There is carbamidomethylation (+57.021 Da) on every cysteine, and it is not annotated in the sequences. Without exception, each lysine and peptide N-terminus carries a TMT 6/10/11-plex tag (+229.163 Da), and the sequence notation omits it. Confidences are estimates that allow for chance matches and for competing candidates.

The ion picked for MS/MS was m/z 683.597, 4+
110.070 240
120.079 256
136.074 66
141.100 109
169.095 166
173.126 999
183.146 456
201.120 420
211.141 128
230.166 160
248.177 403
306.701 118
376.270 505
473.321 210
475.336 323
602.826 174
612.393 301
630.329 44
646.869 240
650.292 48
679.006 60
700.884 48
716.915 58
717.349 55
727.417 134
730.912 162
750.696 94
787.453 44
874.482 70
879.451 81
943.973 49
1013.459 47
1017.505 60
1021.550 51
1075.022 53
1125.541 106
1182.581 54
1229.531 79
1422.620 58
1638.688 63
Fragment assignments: 110.070 is immonium H | 120.079 is immonium F | 136.074 is immonium Y | 230.166 is intact tag | 306.701 is y3^2+ | 376.270 is y1 | 473.321 is a3 | 475.336 is y2 | 612.393 is y3 | 727.417 is y4 | 874.482 is y5 | 1021.550 is y6
Leading candidate: SIAPITDFEYSQEFFDHVK - 90%
Chemical formula: C122[13C]8H189N25[15N]2O37
Share of listed intensity explained: 36%
Backbone bonds with an ion: 6 of 18
Protein match: Guanine nucleotide-binding protein G(olf) subunit alpha (Gnal, Q8CGK7)
Observed mass: 2730.359 Da

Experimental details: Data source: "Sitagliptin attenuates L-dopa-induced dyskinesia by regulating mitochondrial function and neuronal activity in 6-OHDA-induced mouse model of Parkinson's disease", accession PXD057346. Species of origin: Mus musculus. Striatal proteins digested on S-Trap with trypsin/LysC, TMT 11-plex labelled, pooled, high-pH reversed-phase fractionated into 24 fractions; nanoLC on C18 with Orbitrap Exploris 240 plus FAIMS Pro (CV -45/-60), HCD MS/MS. Digestion enzyme: trypsin. Acquired on Orbitrap Exploris 240 with HCD.